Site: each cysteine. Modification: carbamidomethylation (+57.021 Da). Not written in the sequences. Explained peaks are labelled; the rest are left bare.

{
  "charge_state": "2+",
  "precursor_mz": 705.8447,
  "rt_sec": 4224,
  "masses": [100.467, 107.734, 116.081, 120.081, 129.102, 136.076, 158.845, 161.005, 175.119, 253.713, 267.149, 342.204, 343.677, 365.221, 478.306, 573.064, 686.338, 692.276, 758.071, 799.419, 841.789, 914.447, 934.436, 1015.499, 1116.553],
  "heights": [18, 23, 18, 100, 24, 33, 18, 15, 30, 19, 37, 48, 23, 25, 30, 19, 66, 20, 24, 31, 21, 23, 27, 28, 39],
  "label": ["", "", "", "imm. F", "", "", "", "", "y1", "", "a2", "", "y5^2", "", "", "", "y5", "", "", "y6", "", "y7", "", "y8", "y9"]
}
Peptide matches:
1) FFTTDLPWNNR | 99%
Mods: none | Backbone bonds with an ion: 6 of 10 | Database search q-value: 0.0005 | Protein: 1,4-alpha-glucan-branching enzyme (ASPBRDRAFT_165825, A0A1L9UZT2) | Protein's organism: Aspergillus brasiliensis | Observed mass: 1409.675 Da

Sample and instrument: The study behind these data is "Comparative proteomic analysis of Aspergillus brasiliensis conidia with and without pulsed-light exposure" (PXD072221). The sample was taken from Aspergillus brasiliensis CBS 101740. Recorded for this sample: strain: CBS 101740; material: conidia; treatment: pulsed light; dose: 1.24 J/cm2. Enzymatic digestion was performed using trypsin. MS used: Q Exactive HF.